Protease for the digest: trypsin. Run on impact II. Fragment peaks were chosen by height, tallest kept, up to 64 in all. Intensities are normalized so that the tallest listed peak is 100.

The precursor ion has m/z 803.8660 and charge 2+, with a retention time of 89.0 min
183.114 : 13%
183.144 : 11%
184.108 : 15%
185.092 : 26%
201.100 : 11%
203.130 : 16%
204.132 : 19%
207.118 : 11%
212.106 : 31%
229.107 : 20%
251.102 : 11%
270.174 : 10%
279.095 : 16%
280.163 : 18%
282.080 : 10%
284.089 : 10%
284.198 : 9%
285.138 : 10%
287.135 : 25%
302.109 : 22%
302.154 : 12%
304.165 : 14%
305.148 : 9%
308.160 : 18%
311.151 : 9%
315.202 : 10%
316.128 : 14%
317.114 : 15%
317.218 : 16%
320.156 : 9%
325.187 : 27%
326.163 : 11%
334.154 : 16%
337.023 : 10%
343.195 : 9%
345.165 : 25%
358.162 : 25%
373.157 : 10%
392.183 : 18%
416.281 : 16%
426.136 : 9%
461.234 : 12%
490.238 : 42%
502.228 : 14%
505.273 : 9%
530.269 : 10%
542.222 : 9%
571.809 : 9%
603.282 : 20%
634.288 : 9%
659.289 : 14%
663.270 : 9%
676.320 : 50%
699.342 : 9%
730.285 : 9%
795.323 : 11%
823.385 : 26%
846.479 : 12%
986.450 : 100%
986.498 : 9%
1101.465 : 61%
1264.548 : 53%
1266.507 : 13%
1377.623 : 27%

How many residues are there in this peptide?
Its length is 11 residues.

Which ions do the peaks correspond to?
304.165,y_2
490.238,y_3
676.320,y_4
823.385,y_5
986.450,y_6
1101.465,y_7
1264.548,y_8
1377.623,y_9
343.195,b_3
287.135,y_2-NH3
659.289,y_4-NH3
212.106,b_2-H2O
325.187,b_3-H2O
603.282,b_5-H2O
315.202,a_3
251.102,internal YD-CO
279.095,internal YD
316.128,internal WE
334.154,internal FW
392.183,internal LYD

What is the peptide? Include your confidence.
QTLYDYFWWER (confidence 99%)

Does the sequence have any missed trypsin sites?
No missed cleavages.

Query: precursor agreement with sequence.
Theoretical m/z 803.8699; mass error -4.8 ppm.